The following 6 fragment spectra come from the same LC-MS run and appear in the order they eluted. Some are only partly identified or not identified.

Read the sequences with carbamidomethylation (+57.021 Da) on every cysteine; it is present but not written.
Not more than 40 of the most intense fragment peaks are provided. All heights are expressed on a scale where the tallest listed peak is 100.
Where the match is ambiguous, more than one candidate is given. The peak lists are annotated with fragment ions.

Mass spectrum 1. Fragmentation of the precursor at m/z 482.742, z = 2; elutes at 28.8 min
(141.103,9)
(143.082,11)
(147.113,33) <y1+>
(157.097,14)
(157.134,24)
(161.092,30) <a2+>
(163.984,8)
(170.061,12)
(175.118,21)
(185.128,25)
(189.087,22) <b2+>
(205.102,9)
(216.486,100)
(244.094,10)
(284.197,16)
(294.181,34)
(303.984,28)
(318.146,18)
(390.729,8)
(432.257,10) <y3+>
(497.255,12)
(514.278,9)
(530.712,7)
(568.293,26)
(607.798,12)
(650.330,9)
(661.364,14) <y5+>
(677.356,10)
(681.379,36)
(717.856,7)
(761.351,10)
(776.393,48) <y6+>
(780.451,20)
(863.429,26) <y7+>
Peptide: TSDQTWVK
P(correct): 85%
Matched intensity: 27% | Measured neutral mass: 963.469 Da
Likely co-fragmented peptide: ALVLAQGHR (2+), giving y1+ 175.12, b2+ 185.13, b3+ 284.20, y4+ 497.26, y5+ 568.29, y6+ 681.38, y7+ 780.45

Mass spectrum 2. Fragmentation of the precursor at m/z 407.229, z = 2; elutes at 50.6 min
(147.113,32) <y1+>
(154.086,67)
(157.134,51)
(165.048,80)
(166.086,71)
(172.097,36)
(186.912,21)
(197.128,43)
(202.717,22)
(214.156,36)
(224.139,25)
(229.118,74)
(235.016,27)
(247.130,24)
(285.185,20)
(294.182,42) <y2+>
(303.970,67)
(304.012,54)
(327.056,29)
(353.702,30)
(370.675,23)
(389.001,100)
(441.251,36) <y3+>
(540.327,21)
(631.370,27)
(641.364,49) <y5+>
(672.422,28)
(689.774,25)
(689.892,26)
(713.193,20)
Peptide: ATTVFFK
P(correct): 90%
Matched intensity: 13% | Measured neutral mass: 812.443 Da

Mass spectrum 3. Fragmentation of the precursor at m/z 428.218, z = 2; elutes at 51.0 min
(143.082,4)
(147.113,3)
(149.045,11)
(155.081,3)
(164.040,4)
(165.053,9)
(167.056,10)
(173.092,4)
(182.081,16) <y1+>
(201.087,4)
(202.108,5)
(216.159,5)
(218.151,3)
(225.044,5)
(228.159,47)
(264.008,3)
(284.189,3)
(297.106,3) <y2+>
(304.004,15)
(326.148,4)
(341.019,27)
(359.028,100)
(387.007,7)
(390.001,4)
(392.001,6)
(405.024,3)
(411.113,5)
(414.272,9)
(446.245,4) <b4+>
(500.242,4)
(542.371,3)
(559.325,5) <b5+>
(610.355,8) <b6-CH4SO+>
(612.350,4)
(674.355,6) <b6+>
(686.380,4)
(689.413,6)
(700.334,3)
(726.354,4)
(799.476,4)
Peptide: KM[Oxidation]GLLDY
P(correct): 55%
Measured neutral mass: 854.421 Da

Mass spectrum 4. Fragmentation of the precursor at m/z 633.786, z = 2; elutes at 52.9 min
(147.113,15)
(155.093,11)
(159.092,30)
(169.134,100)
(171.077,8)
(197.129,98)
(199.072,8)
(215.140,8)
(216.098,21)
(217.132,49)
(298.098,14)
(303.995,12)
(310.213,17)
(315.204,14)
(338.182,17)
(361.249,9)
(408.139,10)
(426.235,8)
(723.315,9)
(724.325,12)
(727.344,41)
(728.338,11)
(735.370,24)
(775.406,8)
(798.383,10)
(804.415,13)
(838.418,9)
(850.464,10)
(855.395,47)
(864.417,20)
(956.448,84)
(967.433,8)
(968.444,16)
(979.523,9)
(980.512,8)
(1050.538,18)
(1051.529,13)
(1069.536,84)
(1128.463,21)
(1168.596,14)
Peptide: unknown
Measured neutral mass: 1265.557 Da

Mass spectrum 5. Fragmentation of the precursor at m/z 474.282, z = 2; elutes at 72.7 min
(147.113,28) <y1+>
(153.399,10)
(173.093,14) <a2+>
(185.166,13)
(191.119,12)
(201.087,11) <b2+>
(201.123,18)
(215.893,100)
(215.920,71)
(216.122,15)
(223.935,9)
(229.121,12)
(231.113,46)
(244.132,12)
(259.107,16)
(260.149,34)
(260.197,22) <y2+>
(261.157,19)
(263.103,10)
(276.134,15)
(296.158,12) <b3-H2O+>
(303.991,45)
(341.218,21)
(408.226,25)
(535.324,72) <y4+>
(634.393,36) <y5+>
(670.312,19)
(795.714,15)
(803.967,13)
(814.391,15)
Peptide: EALVFQLK
P(correct): 85%
Matched intensity: 26% | Measured neutral mass: 946.549 Da

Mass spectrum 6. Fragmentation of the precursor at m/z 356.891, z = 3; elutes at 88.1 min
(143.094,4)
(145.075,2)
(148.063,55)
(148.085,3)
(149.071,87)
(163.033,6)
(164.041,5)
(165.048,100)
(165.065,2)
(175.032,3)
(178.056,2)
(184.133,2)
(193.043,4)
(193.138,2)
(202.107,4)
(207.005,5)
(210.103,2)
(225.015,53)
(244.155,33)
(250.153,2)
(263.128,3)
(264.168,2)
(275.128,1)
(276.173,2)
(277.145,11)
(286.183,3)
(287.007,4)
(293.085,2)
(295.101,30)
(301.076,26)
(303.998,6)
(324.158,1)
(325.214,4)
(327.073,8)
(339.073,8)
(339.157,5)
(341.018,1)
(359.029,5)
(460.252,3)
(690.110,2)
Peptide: no reliable match
Measured neutral mass: 1067.651 Da

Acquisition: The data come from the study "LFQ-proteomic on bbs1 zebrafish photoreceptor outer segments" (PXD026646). Species sampled: Danio rerio. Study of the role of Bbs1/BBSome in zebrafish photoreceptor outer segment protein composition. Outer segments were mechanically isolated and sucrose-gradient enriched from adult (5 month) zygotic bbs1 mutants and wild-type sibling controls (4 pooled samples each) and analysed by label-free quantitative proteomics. For digestion, trypsin was used. Instrument = Q Exactive HF; fragmentation = HCD.